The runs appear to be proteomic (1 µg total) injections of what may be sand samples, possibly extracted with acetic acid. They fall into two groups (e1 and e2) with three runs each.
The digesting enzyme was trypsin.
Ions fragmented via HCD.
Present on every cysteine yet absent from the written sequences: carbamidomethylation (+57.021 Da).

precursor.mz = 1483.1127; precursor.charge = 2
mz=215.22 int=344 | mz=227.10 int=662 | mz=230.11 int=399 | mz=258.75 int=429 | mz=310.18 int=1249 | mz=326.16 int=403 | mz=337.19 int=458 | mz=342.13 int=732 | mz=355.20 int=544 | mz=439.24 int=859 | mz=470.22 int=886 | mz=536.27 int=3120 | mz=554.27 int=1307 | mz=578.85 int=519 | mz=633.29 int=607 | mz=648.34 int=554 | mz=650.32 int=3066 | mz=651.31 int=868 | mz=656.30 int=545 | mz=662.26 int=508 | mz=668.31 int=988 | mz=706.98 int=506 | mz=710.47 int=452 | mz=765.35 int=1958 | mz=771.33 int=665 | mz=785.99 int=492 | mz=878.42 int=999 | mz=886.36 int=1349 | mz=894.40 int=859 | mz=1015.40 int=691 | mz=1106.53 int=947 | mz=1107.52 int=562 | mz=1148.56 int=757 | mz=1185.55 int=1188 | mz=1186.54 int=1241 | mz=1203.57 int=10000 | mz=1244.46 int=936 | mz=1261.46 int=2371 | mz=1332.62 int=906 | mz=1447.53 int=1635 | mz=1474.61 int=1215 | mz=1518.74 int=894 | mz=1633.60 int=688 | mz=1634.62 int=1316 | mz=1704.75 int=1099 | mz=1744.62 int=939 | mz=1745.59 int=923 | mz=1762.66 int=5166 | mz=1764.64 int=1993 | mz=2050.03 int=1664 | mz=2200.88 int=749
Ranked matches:
* KPEDWDDEMDGEWEPPMIDNPEYK (99%)
Formula: C130H181N29O47S2
Backbone bonds with an ion: 16 of 23
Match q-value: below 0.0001
Measured neutral mass: 2964.211 Da
Order not shown by the fragments: K1-E3, M9-D10, G11-E12, P16-M17, P21-E22, Y23-K24
Fragment annotation: internal PE = 227.10, y2 = 310.18, internal PPM = 326.16, b3-H2O = 337.19, internal PED = 342.13, b3 = 355.20, internal PPMI = 439.24, b4 = 470.22, y4 = 536.27, internal PPMID = 554.27, y5-NH3 = 633.29, y5 = 650.32, b5 = 656.30, internal PPMIDN = 668.31, y6 = 765.35, b6 = 771.33, y7 = 878.42, b7 = 886.36, b8 = 1015.40, y9 = 1106.53, y10-H2O = 1185.55, y10-NH3 = 1186.54, y10 = 1203.57, b10 = 1261.46, y11 = 1332.62, b12 = 1447.53, parent-NH3²⁺ = 1474.61, b13 = 1633.60, b13 isotope = 1634.62, y14 = 1704.75, b14-H2O = 1744.62, b14 = 1762.66, b18 = 2200.88